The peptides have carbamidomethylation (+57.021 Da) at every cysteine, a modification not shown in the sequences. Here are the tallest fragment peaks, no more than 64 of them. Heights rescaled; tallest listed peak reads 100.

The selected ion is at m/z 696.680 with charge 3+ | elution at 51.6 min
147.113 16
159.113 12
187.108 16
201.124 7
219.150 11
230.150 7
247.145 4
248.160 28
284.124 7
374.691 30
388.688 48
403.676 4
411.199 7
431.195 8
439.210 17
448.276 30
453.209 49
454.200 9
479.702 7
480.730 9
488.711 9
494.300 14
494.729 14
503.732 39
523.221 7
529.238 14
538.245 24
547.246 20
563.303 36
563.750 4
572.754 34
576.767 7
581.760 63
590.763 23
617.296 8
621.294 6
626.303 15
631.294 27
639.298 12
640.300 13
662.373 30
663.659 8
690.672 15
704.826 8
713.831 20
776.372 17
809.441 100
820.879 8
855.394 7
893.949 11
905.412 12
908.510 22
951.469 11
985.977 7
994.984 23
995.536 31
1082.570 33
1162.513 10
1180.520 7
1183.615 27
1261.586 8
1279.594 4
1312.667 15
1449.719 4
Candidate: VSN(deam)HSLHETSSVFVDSLTK
Conf.: 0.99
Other possibilities: none found
Modified residues: deamidation on N3
Molecular formula: C90H142N24O33
Theoretical neutral mass: 2087.0171 Da
Share of listed intensity explained: 81%
Bonds covered: 15 of 18
Protein: Filamin-A (FLNA, P21333)
Species: Homo sapiens
Neutral mass: 2087.018 Da
Residues the ladder does not order: H4-L6, S16-L17
Fragment matches: [(147.11, "y1"), (248.16, "y2"), (448.28, "y4"), (563.30, "y5"), (662.37, "y6"), (809.44, "y7"), (908.51, "y8"), (995.54, "y9"), (1082.57, "y10"), (1183.62, "y11"), (1312.67, "y12"), (1449.72, "y13"), (893.95, "y16(2+)"), (951.47, "y17(2+)"), (994.98, "y18(2+)"), (663.66, "y18(3+)"), (187.11, "b2"), (776.37, "b7"), (388.69, "b7(2+)"), (905.41, "b8"), (453.21, "b8(2+)"), (503.73, "b9(2+)"), (547.25, "b10(2+)"), (1180.52, "b11"), (590.76, "b11(2+)"), (1279.59, "b12"), (640.30, "b12(2+)"), (713.83, "b13(2+)"), (820.88, "b15(2+)"), (230.15, "y2-18"), (985.98, "y18-18(2+)"), (284.12, "b3-18"), (621.29, "b6-18"), (494.73, "b9-18(2+)"), (538.25, "b10-18(2+)"), (1162.51, "b11-18"), (581.76, "b11-18(2+)"), (1261.59, "b12-18"), (631.29, "b12-18(2+)"), (704.83, "b13-18(2+)"), (855.39, "b16-18(2+)"), (159.11, "a2"), (690.67, "prec-18(3+)"), (201.12, "int. SL"), (219.15, "int. VF-28"), (247.15, "int. VF")]

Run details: Sample from Homo sapiens. Conditions of this sample: strain: HCA2-hTert; material: primary fibroblasts; genotype: wild type; treatment: heavy SILAC labeling (13C6 Arg, 13C6 Lys); time: 4 days of labeling; medium: SILAC MEM with 15% dialyzed FBS; setting: confluent quiescent culture; fraction: 4. Spectra were acquired by HCD fragmentation.